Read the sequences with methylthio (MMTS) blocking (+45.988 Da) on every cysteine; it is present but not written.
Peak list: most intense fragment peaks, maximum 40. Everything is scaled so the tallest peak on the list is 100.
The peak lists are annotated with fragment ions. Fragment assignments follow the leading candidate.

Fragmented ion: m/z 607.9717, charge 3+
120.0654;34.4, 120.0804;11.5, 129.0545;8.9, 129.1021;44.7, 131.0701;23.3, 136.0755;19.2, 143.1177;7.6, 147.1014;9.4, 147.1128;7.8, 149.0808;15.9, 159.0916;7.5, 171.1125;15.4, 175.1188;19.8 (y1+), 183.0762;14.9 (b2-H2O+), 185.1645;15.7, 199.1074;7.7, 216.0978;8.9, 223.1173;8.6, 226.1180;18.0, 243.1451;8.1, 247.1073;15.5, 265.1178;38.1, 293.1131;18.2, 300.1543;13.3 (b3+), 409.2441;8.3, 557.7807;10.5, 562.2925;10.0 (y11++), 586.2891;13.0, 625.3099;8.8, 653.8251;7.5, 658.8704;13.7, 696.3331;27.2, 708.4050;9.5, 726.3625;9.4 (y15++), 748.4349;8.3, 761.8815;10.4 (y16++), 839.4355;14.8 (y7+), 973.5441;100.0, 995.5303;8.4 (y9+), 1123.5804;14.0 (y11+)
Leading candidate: (ac)-SAVADGGVGAGVHEVLGER - 90%
Mods: acetylation on the N-terminus
Calculated mass: 1820.9017 Da
Explained intensity: 17%
Bond coverage: 6 of 18
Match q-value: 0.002
Protein: ABC transporter domain-containing protein (AXG93_4201s1400, A0A176WB83)
Organism: Marchantia polymorpha
Precursor neutral mass: 1820.893 Da

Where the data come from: Source species: Marchantia polymorpha. Protease used: trypsin. Setup: Orbitrap Exploris 480, HCD.